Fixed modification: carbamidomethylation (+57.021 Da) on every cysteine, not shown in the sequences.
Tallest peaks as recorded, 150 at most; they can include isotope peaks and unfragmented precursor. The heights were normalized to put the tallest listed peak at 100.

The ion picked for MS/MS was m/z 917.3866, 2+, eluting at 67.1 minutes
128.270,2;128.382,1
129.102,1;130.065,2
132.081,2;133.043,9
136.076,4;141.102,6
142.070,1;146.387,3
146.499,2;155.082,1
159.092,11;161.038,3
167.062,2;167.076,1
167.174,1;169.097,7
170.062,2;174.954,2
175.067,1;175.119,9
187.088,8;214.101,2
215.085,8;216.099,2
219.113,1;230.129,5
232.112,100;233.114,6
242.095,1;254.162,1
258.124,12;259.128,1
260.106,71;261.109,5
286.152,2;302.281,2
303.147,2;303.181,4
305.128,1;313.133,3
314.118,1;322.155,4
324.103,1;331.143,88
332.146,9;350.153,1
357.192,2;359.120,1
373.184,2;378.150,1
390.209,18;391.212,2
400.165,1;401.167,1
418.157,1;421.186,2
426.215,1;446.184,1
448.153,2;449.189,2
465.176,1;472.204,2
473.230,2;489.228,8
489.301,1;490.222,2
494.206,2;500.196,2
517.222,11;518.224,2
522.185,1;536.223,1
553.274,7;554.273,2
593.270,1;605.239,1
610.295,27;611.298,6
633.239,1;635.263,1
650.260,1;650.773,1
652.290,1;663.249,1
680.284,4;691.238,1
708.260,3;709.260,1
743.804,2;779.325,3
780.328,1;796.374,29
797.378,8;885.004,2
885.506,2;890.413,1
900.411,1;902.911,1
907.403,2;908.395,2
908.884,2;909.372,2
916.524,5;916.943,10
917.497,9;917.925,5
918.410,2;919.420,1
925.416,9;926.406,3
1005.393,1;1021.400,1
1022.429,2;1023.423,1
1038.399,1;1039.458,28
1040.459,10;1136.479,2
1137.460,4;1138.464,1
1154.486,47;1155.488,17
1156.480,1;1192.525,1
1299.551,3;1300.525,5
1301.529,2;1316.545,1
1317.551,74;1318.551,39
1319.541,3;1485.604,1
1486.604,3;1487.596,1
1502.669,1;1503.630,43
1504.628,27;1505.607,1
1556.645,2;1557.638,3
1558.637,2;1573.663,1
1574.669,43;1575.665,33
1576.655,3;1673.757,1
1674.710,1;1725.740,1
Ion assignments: 175.119 (y1+ +R); 303.181 (y2+ +Q); 390.209 (y3+ +S); 553.274 (y4+ +Y); 610.295 (y5+ +G); 796.374 (y6+ +W); 925.416 (y7+ +E); 1039.458 (y8+ +N); 1154.486 (y9+ +D); 1317.551 (y10+ +Y); 1503.630 (y11+ +W); 1574.669 (y12+ +A); 260.106 (b2+ +CV); 331.143 (b3+ +A); 517.222 (b4+ +W); 680.284 (b5+ +Y); 1038.399 (b8+ +DNE); 286.152 (y2-NH3+); 373.184 (y3-NH3+); 593.270 (y5-NH3+); 907.403 (y7-H2O+); 1022.429 (y8-NH3+); 1136.479 (y9-H2O+); 1137.460 (y9-NH3+); 1299.551 (y10-H2O+); 1300.525 (y10-NH3+); 1486.604 (y11-NH3+); 743.804 (y11-NH3++); 1556.645 (y12-H2O+); 1557.638 (y12-NH3+); 779.325 (y12-NH3++); 242.095 (b2-H2O+); 313.133 (b3-H2O+); 133.043 (a1+); 232.112 (a2+); 303.147 (a3+); 489.228 (a4+); 652.290 (a5+); 216.099 (internal-SQ); 230.129 (internal-AW-CO); 258.124 (internal-AW); 322.155 (internal-WY-CO); 350.153 (internal-WY); 357.192 (internal-VAW); 359.120 (internal-DNE); 421.186 (internal-AWY); 465.176 (internal-WYD); 494.206 (internal-WGYS); 522.185 (internal-YDNE); 136.076 (imm(Y)); 159.092 (imm(W)); 233.114 (a2+ iso1); 259.128 (internal-AW iso1); 261.109 (b2+ iso1); 332.146 (b3+ iso1); 391.212 (y3+ iso1); 518.224 (b4+ iso1); 554.273 (y4+ iso1); 611.298 (y5+ iso1); 797.378 (y6+ iso1); 1040.459 (y8+ iso1); 1138.464 (y9-NH3+ iso1); 1155.488 (y9+ iso1); 1301.529 (y10-NH3+ iso1); 1318.551 (y10+ iso1); 1487.596 (y11-NH3+ iso1); 1504.628 (y11+ iso1); 1558.637 (y12-NH3+ iso1); 1575.665 (y12+ iso1)
Interpretation: CVAWYDNEWGYSQR
Match confidence: confident
Other candidates: nothing close
Matched intensity: 85%
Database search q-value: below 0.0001
Taxon: Ectocarpus siliculosus
Observed mass: 1832.759 Da

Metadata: The origin of the sample is Ectocarpus siliculosus. Conditions of this sample: strain: Ec32; material: histones from isolated nuclei; extract: acid-extracted histones, SDS-PAGE gel band, protease digest. Enzymatic digestion was performed using trypsin. Fragmentation was carried out by HCD, with Q Exactive HF-X as the instrument.